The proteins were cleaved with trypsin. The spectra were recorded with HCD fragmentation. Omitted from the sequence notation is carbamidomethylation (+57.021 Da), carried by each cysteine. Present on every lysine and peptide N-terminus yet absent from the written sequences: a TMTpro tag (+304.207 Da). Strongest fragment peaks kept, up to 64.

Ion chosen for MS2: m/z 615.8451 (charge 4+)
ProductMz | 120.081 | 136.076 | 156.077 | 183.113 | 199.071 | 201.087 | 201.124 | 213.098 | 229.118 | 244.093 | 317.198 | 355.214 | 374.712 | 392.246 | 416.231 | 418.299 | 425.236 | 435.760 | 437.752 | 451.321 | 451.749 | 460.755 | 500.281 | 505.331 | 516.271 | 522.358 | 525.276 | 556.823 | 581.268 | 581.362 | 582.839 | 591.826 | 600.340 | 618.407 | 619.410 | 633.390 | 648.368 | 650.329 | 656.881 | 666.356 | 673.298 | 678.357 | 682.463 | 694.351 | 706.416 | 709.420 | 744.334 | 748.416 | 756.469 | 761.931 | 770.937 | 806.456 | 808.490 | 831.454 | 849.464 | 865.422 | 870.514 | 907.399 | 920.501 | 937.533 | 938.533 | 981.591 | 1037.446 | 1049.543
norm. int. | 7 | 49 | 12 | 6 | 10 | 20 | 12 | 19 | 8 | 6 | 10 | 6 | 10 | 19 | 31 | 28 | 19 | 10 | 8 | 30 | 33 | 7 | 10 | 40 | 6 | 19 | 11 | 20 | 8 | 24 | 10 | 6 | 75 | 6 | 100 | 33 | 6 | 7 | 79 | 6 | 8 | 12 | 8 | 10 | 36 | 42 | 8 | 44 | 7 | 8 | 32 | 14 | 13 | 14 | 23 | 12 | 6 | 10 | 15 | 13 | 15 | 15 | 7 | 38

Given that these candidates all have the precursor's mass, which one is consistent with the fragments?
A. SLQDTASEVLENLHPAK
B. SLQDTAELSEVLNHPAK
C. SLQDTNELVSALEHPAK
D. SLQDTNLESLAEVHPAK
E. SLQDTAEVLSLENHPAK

Answer E: SLQDTAEVLSLENHPAK.

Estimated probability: 99%
Peak identities: internal LS-H2O = 183.11; internal AE = 201.09; internal LS = 201.12; internal EV = 229.12; internal QD = 244.09; b1 = 392.25; y5²⁺ = 435.76; y1 = 451.32; y6²⁺ = 500.28; b2 = 505.33; y2 = 522.36; y7²⁺ = 556.82; y8-NH3²⁺ = 591.83; y8²⁺ = 600.34; y3 = 619.41; b3 = 633.39; y9-NH3²⁺ = 648.37; y9²⁺ = 656.88; y10²⁺ = 706.42; b4 = 748.42; y4 = 756.47; y11-H2O²⁺ = 761.93; y11²⁺ = 770.94; y12²⁺ = 806.46; b5-H2O = 831.45; b5 = 849.46; y5 = 870.51; b6 = 920.50; b7 = 1049.54